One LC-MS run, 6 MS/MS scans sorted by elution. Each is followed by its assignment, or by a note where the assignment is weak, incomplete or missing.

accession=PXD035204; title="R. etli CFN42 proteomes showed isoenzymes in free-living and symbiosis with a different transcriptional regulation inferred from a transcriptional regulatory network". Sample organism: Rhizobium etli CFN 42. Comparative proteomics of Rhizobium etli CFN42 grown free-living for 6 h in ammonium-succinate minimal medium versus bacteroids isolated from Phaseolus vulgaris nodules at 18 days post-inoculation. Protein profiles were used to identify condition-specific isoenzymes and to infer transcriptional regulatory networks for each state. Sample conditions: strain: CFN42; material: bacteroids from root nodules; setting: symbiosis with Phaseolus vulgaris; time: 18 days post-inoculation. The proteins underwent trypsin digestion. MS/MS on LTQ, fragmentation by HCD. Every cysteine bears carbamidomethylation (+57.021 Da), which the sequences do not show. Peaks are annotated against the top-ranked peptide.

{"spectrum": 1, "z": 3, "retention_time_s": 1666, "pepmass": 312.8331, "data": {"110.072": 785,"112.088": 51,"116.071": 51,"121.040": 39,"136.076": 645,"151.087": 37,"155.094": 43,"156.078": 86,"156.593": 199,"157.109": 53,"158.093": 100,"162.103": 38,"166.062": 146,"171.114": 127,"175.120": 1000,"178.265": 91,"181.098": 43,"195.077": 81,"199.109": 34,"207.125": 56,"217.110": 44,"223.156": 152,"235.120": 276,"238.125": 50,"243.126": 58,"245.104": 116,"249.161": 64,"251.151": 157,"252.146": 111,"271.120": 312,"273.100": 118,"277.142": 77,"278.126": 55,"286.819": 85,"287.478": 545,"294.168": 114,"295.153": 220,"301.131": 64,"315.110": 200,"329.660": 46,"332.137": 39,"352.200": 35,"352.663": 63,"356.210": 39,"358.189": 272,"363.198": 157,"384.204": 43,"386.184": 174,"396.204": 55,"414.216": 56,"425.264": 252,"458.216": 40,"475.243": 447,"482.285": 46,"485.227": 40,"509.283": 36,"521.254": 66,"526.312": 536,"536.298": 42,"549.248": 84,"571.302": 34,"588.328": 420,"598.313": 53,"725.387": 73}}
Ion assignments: y1 at 175.120, y2²⁺ at 156.593, y3 at 475.243, y3²⁺ at 238.125, y4 at 588.328, y5 at 725.387, y5²⁺ at 363.198, y1-H2O at 157.109, y1-NH3 at 158.093, y2-H2O at 294.168, y2-NH3 at 295.153, y3-NH3 at 458.216, y4-NH3 at 571.302, b2-NH3 at 195.077, b3-NH3 at 332.137, internal PH-CO at 207.125, internal HL-CO at 223.156, internal PH at 235.120, internal HL at 251.151, internal YH at 301.131, internal HLY at 414.216, immonium H at 110.072, immonium R-NH3 at 112.088, immonium Y at 136.076
Likeliest peptide: NPHLYHR [99%]
Precursor error: +5.2 ppm
Bonds covered: 5 of 6
Organism: Rhizobium etli

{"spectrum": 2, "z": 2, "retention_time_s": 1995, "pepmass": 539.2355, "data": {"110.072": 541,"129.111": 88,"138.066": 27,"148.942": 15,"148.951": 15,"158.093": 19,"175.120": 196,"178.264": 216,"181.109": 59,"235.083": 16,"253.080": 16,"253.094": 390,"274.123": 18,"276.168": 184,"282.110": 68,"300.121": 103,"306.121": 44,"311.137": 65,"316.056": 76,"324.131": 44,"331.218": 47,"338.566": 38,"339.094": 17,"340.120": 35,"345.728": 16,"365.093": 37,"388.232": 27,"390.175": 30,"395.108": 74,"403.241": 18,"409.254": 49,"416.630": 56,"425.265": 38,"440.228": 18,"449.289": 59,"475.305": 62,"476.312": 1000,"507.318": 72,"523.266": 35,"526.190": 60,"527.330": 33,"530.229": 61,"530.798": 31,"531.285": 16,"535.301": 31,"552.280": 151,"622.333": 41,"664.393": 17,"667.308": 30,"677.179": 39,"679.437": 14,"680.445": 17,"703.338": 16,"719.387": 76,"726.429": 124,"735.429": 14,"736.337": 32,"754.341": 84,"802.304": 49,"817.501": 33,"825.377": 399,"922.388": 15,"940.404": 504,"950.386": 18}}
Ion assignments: y1 at 175.120, y2 at 276.168, y4 at 552.280, y5 at 667.308, y6 at 754.341, y7 at 825.377, y8 at 940.404, b2 at 253.094, b3 at 324.131, b5 at 526.190, b7 at 802.304, y1-NH3 at 158.093, y8-H2O at 922.388, b2-H2O at 235.083, b3-H2O at 306.121, precursor-H2O²⁺ at 530.229, immonium H at 110.072
Likeliest peptide: HDASDFETR [99%]
Precursor error: +3.8 ppm
Bonds covered: 7 of 8
Organism: Rhizobium etli

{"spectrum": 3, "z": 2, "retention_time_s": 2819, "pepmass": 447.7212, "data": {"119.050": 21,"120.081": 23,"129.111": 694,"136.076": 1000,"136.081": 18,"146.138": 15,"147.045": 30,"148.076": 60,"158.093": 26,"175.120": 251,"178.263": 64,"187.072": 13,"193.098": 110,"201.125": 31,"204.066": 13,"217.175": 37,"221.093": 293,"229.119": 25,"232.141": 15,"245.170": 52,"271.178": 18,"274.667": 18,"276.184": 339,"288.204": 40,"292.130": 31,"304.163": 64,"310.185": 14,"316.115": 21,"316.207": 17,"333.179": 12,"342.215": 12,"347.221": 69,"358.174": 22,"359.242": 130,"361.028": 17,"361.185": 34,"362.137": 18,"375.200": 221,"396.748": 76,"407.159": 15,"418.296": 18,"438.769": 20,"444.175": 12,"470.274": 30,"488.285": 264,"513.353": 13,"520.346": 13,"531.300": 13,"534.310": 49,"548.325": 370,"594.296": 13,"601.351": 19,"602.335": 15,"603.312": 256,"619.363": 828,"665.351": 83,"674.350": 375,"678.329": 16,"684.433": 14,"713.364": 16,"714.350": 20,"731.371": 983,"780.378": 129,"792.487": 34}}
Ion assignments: y1 at 175.120, y2 at 288.204, y3 at 359.242, y4 at 488.285, y5 at 603.312, y6 at 674.350, y7 at 731.371, b2 at 221.093, b3 at 292.130, b4 at 407.159, y1-NH3 at 158.093, y2-NH3 at 271.178, y3-NH3 at 342.215, y4-H2O at 470.274, y7-H2O at 713.364, y7-NH3 at 714.350, a2 at 193.098, internal AD at 187.072, internal ADE at 316.115, immonium Y at 136.076
Likeliest peptide: YGADEALR [99%]
Precursor error: +4.0 ppm
Bonds covered: 7 of 7
Organism: Rhizobium etli

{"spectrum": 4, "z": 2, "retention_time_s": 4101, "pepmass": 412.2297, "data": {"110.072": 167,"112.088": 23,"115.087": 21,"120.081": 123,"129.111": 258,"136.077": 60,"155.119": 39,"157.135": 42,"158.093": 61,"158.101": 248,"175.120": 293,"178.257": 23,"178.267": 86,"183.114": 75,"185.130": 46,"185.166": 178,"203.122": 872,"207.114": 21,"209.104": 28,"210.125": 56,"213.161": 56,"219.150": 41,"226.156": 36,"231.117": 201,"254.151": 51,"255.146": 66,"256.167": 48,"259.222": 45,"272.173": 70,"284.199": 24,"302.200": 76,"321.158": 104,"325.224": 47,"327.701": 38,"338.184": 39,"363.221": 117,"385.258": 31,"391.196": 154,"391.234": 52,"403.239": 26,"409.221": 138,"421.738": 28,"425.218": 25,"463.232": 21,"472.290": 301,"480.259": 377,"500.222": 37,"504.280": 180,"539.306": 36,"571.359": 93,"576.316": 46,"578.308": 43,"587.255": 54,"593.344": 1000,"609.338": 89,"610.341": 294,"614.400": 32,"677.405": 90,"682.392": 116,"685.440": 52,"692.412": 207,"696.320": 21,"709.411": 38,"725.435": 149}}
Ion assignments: y1 at 175.120, y2 at 338.184, y3 at 409.221, y4 at 480.259, y5 at 593.344, y6 at 692.412, b2 at 231.117, y1-NH3 at 158.093, y2-NH3 at 321.158, y4-NH3 at 463.232, y5-NH3 at 576.316, a2 at 203.122, internal LA-CO at 157.135, internal LA at 185.130, internal VL-CO at 185.166, internal VL at 213.161, internal LAA at 256.167, internal VLA at 284.199, immonium R-NH3 at 112.088, immonium Y at 136.077
Likeliest peptide: MVLAAYR [99%]
Precursor error: +3.2 ppm
Bonds covered: 6 of 6
Organism: Rhizobium etli

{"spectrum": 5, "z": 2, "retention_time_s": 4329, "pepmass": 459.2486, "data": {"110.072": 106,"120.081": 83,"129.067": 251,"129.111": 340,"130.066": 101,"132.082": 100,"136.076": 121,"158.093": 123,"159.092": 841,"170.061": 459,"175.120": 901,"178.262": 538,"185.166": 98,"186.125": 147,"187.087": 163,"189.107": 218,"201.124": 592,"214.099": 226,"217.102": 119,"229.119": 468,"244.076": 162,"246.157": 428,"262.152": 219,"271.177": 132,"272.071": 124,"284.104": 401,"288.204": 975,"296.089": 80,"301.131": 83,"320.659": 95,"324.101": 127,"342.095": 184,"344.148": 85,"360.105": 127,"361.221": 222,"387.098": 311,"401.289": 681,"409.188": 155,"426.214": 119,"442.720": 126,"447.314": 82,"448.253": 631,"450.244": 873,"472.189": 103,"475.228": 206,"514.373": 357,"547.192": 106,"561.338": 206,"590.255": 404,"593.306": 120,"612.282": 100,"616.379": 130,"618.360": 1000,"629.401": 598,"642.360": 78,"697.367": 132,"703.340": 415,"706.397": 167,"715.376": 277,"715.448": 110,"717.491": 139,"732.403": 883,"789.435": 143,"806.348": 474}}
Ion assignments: y1 at 175.120, y2 at 288.204, y3 at 401.289, y4 at 514.373, y5 at 629.401, y6 at 789.435, y1-NH3 at 158.093, y2-NH3 at 271.177, b2-NH3 at 272.071, b3-NH3 at 387.098, b5-H2O at 612.282, precursor-H2O²⁺ at 450.244
Likeliest peptide: QCDILLR [99%]
Precursor error: +2.8 ppm
Bonds covered: 6 of 6
Organism: Rhizobium etli
Probably mixed in: WNGLSVSR (2+, m/z 459.75): y2 at 262.152, b2 at 301.131, y3 at 361.221, y4 at 448.253, y5 at 561.338, y6 at 618.360, y7 at 732.403

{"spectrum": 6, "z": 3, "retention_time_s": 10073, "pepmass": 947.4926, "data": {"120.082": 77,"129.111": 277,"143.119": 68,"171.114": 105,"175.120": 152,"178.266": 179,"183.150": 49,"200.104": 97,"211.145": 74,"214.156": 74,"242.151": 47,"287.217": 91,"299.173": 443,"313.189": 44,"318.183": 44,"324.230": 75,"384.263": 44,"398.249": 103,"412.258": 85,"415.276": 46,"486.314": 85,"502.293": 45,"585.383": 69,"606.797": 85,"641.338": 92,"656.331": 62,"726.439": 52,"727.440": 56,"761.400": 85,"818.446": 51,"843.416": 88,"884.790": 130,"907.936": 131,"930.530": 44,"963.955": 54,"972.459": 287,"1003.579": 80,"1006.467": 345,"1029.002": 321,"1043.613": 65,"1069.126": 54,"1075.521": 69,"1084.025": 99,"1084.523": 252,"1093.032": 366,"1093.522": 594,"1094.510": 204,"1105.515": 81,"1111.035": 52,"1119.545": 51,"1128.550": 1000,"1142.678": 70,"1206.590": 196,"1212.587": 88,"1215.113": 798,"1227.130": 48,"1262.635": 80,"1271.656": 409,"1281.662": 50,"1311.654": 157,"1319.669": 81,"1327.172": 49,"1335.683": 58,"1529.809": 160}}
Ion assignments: y1 at 175.120, y8 at 1006.467, y10 at 1206.590, y11 at 1319.669, y13 at 1529.809, b3 at 318.183, b10 at 1075.521, b11 at 1212.587, b11²⁺ at 606.797, b12 at 1311.654, b12²⁺ at 656.331, b14²⁺ at 761.400, immonium F at 120.082
Likeliest peptide: FGIADVTAHYHVPLLLSPYGYSTYR [45%]; alternatively FGIADVTAHYHVPLLISPYGYSTYR [45%]
Leucine and isoleucine cannot be told apart here.